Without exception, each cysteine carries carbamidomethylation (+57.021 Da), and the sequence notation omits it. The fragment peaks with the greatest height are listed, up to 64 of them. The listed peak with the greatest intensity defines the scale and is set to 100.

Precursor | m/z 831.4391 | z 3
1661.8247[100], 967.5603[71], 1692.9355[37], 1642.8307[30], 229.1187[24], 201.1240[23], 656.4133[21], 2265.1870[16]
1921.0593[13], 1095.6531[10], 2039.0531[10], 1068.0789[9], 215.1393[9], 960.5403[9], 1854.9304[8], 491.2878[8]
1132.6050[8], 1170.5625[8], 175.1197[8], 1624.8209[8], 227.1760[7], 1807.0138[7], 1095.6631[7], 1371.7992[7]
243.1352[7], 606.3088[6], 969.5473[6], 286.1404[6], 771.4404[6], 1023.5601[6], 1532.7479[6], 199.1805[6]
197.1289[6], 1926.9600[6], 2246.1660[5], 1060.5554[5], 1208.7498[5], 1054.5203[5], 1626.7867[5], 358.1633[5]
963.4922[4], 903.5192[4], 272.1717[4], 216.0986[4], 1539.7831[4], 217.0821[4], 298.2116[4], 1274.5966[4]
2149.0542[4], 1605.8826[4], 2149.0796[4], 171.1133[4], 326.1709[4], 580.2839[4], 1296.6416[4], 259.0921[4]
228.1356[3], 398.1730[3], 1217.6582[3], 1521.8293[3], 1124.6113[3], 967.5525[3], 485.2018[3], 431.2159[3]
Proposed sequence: VEESQNISSFYLKPVDGITLPR
Posterior probability: 99%
Modifications: none; Chemical formula: C112H178N28O36; Calculated mass: 2491.2959 Da; Mass error: -0.2 ppm; Intensity explained: 49%; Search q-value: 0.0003; Source protein: nitric oxide dioxygenase (SMACR_05696, A0A8S8ZP45); Protein's organism: Sordaria macrospora; Observed mass: 2491.295 Da; Stretches of unproven order: V1-E2, S4-Q5, S9-F10, P14-V15, G17-T19
Identified fragments: internal-GI 171.1133, y1 175.1197, internal-PV 197.1289, a2 201.1240, internal-IT 215.1393, internal-SQ 216.0986, internal-ES 217.0821, internal-NI 228.1356, b2 229.1187, internal-EE 259.0921, y2 272.1717, internal-DGI 286.1404, b3 358.1633, internal-SFY 398.1730, internal-SSFY 485.2018, y6 656.4133, y7 771.4404, y16²⁺ 903.5192, y17²⁺ 960.5403, y9 967.5603, b19²⁺ 1054.5203, y19²⁺ 1068.0789, y10 1095.6531, y20²⁺ 1132.6050, y11 1208.7498, y12 1371.7992, y14 1605.8826, y15 1692.9355, y20-H2O 2246.1660

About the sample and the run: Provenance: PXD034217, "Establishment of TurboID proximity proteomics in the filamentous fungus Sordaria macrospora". The sample was obtained from Sordaria macrospora. Peptides were produced with trypsin as the protease. Tandem mass spectra were obtained on Q Exactive HF. The software merged each recognised isotope cluster into one peak at charge 1.